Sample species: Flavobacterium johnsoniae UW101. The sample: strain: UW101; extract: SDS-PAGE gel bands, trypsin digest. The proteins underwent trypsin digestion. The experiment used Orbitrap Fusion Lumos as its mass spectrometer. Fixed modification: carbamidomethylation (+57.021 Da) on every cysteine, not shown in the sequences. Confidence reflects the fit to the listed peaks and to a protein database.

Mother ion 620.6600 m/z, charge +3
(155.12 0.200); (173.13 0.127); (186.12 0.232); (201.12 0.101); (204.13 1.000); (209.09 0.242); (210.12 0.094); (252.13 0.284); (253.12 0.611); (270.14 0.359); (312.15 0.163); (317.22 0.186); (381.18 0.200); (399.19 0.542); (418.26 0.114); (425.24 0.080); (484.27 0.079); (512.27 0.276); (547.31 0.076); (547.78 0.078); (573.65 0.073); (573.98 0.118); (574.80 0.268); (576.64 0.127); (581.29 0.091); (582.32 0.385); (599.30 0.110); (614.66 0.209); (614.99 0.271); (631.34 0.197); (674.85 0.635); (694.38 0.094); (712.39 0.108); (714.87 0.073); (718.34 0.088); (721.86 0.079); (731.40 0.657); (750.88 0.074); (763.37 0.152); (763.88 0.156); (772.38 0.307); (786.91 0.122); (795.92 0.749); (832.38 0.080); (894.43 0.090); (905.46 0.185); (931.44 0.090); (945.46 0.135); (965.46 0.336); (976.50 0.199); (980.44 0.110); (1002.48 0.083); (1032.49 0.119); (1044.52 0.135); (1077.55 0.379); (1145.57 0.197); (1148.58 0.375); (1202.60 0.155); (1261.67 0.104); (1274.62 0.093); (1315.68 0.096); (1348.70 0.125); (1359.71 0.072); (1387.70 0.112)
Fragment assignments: [(186.12, "y2-H2O"), (201.12, "y4-NH3++"), (204.13, "y2"), (252.13, "b2-H2O"), (253.12, "b2-NH3"), (270.14, "b2"), (317.22, "y3"), (381.18, "b3-H2O"), (399.19, "b3"), (418.26, "y4"), (484.27, "a4"), (512.27, "b4"), (547.31, "y5"), (573.65, "y16+++"), (573.98, "y16+++ isotope"), (574.80, "y11++"), (581.29, "b5-H2O"), (599.30, "b5"), (614.66, "precursor-H2O+++"), (614.99, "precursor-H2O+++ isotope"), (631.34, "y12++"), (674.85, "y13++"), (694.38, "b6-H2O"), (712.39, "b6"), (721.86, "b13++"), (731.40, "y14++"), (763.37, "b14-H2O++"), (763.88, "b14-H2O++ isotope"), (772.38, "b14++"), (786.91, "y15-H2O++"), (795.92, "y15++"), (905.46, "y8"), (976.50, "y9"), (1077.55, "y10"), (1148.58, "y11"), (1261.67, "y12"), (1348.70, "y13")]
Peptide matches:
1. [Delta:H(2)C(2)]-DKEISIATASRDETIGK | probable
Theoretical neutral mass: 1858.9636 Da
Bond coverage: 13 of 16
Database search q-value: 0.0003
Protein: Band 7 protein (Fjoh_0860, A5FLN0)
Species: Flavobacterium johnsoniae